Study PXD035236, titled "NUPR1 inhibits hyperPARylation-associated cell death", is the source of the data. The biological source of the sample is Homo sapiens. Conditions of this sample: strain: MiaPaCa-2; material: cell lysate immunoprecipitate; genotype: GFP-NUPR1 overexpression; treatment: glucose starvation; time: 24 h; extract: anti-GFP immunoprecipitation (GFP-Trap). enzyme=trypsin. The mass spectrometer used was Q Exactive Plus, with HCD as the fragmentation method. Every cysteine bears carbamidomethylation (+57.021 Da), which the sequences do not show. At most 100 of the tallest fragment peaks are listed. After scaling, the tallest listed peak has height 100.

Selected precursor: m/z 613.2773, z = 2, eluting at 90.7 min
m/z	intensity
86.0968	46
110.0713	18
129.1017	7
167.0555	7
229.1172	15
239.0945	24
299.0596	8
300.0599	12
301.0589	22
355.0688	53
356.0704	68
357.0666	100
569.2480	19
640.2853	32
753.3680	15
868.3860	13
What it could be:
1. LDEDLAAYCR [99%]
Modifications: only the fixed ones
Elemental formula: C51H80N14O19S
Mass error: -3.6 ppm
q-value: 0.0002
Order taken from the database: L1-D2, A7-R10
What each peak is: imm. L/I (86.0968), b2 (229.1172), y4 (569.2480), y5 (640.2853), y6 (753.3680), y7 (868.3860)